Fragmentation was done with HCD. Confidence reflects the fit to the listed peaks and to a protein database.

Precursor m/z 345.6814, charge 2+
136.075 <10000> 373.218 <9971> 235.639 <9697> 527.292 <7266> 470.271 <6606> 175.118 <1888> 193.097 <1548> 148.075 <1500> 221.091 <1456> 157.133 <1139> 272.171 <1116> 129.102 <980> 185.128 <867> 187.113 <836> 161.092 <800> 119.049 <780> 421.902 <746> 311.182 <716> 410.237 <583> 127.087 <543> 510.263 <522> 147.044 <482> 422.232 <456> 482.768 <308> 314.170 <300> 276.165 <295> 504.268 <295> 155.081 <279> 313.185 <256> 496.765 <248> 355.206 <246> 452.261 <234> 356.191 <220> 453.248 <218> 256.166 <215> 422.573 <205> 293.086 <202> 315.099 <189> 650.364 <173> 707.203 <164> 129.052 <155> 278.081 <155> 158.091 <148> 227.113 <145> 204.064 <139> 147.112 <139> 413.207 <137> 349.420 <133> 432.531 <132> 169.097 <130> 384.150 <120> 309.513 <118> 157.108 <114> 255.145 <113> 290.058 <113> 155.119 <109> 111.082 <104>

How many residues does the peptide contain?
6 residues in total.

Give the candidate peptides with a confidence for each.
* YGPPTR, firm, 99%

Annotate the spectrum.
* 127.087 = int. GP-CO
* 136.075 = imm Y
* 155.081 = int. GP
* 157.108 = y1-H2O
* 158.091 = y1-NH3
* 175.118 = y1
* 193.097 = a2
* 221.091 = b2
* 235.639 = y4^2
* 255.145 = y5-H2O^2
* 276.165 = y2
* 355.206 = y3-H2O
* 356.191 = y3-NH3
* 373.218 = y3
* 452.261 = y4-H2O
* 453.248 = y4-NH3
* 470.271 = y4
* 510.263 = y5-NH3
* 527.292 = y5

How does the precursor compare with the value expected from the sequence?
Against the calculated m/z of 345.6821, the error is -2.1 ppm.

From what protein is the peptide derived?
WW domain-binding protein 11 (WBP11, Q9Y2W2), residues 173 to 178 (not unique: other genes encoding it, 1).

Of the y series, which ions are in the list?
y1, y2, y3, y4 and y5.

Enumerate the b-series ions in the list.
b2.